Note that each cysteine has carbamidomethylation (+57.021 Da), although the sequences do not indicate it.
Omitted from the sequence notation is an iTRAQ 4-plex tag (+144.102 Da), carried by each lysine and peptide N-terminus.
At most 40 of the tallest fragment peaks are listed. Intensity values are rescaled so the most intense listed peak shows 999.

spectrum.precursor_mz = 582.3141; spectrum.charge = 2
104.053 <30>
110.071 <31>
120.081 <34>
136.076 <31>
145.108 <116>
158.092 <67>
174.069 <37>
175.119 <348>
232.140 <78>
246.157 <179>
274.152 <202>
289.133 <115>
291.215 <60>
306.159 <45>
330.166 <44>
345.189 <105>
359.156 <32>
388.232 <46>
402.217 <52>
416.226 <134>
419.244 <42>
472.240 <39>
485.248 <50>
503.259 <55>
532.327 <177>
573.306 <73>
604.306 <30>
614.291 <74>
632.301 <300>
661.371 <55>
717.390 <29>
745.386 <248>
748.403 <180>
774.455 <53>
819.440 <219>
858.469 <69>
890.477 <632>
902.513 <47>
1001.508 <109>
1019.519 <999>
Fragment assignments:
- 104.053: imm M
- 145.108: whole tag
- 158.092: y1-NH3
- 175.119: y1
- 246.157: a1
- 274.152: b1
- 289.133: y2-NH3
- 306.159: y2
- 330.166: int(SEL)
- 345.189: b2
- 359.156: int(AASE)
- 388.232: a3
- 402.217: y3-NH3
- 416.226: b3
- 419.244: y3
- 485.248: b4-H2O
- 503.259: b4
- 532.327: y4
- 573.306: precursor-H2O^2
- 604.306: a5
- 614.291: b5-H2O
- 632.301: b5
- 661.371: y5
- 717.390: a6
- 745.386: b6
- 748.403: y6
- 819.440: y7
- 858.469: b7
- 890.477: y8
Peptide call: EAASELLMR
Confidence: 0.99
Alternative assignments: none
Calculated mass: 1162.6138 Da | Cleavages seen: 8 of 8 | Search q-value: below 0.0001 | Precursor neutral mass: 1162.614 Da | Order not fixed by the main ion series: none

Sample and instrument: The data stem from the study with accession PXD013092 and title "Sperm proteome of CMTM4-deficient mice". Sample organism: Mus musculus. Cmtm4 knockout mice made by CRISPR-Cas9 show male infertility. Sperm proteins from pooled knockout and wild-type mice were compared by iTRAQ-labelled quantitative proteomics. Experimental condition: material: sperm; itraq mix: Cmtm4 knockout and wild type. The digest was prepared with trypsin. Acquired on Q Exactive.